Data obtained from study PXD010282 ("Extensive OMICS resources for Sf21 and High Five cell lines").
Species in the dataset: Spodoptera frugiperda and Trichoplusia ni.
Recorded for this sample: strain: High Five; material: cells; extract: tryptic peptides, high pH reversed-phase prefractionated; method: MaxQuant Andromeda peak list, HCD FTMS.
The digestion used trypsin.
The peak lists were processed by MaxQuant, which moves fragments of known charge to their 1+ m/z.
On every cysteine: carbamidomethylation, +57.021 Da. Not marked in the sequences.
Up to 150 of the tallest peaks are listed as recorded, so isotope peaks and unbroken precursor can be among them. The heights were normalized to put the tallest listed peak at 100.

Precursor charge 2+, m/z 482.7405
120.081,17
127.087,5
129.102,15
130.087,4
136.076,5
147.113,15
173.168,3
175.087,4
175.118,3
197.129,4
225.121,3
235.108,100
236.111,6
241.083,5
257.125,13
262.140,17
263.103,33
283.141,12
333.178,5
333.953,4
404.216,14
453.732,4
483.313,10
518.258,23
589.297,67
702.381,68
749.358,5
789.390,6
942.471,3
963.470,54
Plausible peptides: {"DFLANAADK": "very high"}
Calculated mass: 963.4662 Da
Intensity explained: 75%
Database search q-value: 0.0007
From protein: Formin-like protein isoform X1 (LOC113501774, A0A7E5WDR9)
Residues: 920-928
Precursor neutral mass: 963.466 Da
Explained peaks: 147.113 -> y1, 262.140 -> y2, 333.178 -> y3, 404.216 -> y4, 518.258 -> y5, 589.297 -> y6, 702.381 -> y7, 263.103 -> b2, 129.102 -> y1-H2O, 130.087 -> y1-NH3, 235.108 -> a2, 257.125 -> ANA internal, 120.081 -> Imm-F, 236.111 -> a2 isotope